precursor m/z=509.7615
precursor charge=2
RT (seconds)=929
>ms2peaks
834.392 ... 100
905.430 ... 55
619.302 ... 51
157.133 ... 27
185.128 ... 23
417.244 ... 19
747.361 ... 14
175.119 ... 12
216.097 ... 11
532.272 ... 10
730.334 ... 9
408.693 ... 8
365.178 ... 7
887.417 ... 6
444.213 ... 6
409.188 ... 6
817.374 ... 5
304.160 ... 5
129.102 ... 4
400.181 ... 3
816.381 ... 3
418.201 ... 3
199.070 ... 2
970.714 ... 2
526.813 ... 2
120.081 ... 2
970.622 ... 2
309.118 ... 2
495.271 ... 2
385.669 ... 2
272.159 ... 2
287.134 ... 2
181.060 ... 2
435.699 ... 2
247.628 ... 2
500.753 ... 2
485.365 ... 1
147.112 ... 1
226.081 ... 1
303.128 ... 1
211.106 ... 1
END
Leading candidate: IASQSDLER
ID confidence: 0.99
Competing matches: n/a
Modifications: none
Theoretical neutral mass: 1017.5091 Da
Precursor mass error: -0.6 ppm
Intensity explained: 91%
Bond coverage: 8 of 8
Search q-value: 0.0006
Residues whose order the peaks leave open: none
Annotation: y7+ at 834.392, y8+ at 905.430, y5+ at 619.302, a2+ at 157.133, b2+ at 185.128, y3+ at 417.244, y6+ at 747.361, y1+ at 175.119, internal SQ at 216.097, y4+ at 532.272, y6-NH3+ at 730.334, y7-H2O++ at 408.693, y6-H2O++ at 365.178, y8-H2O+ at 887.417, y8-H2O++ at 444.213, y7-NH3++ at 409.188, y7-NH3+ at 817.374, y2+ at 304.160, y7-H2O+ at 816.381, b3+ at 272.159, y2-NH3+ at 287.134, p-H2O++ at 500.753, internal SQS at 303.128

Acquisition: The sample comes from Spironucleus salmonicida. Conditions of this sample: extract: native anti-HA co-immunoprecipitation eluate. Cleavage enzyme: trypsin. Acquisition instrument: Orbitrap Fusion Lumos.